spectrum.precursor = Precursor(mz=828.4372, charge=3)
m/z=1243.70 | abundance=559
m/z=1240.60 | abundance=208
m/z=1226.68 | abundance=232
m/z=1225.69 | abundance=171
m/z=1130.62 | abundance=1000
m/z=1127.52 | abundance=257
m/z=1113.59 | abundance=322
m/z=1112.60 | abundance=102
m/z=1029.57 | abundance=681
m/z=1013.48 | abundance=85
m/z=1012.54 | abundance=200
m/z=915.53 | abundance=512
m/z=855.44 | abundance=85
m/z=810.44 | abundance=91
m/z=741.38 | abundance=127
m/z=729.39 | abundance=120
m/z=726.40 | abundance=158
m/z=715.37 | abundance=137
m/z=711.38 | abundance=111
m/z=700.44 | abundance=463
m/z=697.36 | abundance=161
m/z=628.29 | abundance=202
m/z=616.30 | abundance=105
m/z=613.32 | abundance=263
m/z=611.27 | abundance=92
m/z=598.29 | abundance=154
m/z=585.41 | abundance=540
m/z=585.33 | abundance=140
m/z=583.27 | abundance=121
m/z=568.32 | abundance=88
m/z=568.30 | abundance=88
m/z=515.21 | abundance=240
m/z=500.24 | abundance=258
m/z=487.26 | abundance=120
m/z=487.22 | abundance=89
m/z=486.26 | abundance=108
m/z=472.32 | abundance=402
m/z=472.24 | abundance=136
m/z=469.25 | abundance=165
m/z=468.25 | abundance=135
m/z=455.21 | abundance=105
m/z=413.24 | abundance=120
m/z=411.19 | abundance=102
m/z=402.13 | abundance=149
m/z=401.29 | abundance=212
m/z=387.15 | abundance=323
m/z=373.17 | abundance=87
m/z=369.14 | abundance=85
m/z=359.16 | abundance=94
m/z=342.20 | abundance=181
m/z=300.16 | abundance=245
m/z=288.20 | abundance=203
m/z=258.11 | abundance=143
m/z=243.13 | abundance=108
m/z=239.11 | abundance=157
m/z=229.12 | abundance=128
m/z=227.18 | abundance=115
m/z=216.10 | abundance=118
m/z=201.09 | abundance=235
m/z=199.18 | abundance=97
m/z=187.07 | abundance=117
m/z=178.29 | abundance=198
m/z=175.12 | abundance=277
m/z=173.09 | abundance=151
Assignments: 175.12 y1 +R, 288.20 y2 +L, 401.29 y3 +L, 472.32 y4 +A, 585.41 y5 +I, 700.44 y6 +D, 915.53 y8 +SQ, 1029.57 y9 +N, 1130.62 y10 +T, 1243.70 y11 +L, 1113.59 y20++, 201.09 b2 +AE, 258.11 b3 +G, 387.15 b4 +E, 500.24 b5 +I, 613.32 b6 +L, 726.40 b7 +L, 1013.48 b10 +DGD, 1127.52 b11 +N, 1240.60 b12 +I, 1012.54 y9-NH3, 1112.60 y10-H2O, 1225.69 y11-H2O, 1226.68 y11-NH3, 369.14 b4-H2O, 173.09 a2, 359.16 a4, 472.24 a5, 585.33 a6, 187.07 internal-EG, 199.18 internal-IL-CO, 216.10 internal-TN, 227.18 internal-IL, 229.12 internal-LD, 243.13 internal-EI, 300.16 internal-GEI, 342.20 internal-LLD, 402.13 internal-DGDN, 413.24 internal-GEIL
Sequence: AEGEILLDGDNILTNSQDIALLR
Estimated confidence: almost certain
Runners-up: none found
Theoretical neutral mass: 2482.2915 Da
Intensity explained: 75%
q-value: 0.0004
Source protein: Phosphate import ATP-binding protein PstB (pstB, P0AAH2)
Location: 68-90
Taxon: Escherichia coli
Observed mass: 2482.290 Da
Stretches of unproven order: A1-E2, D8-D10, S16-Q17

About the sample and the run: Sample: Escherichia coli. Sample details: run type: fraction series; strain: K12; material: affinity pull-down eluate from cell lysate; genotype: SPA-tagged nusG; treatment: anti-FLAG pull-down, bait NusG; extract: sulfo-SDA crosslinked tryptic peptides, peptide size exclusion fraction; fraction: SEC fraction 06. The proteins had been digested by trypsin. Instrument for these spectra: Orbitrap Fusion Lumos.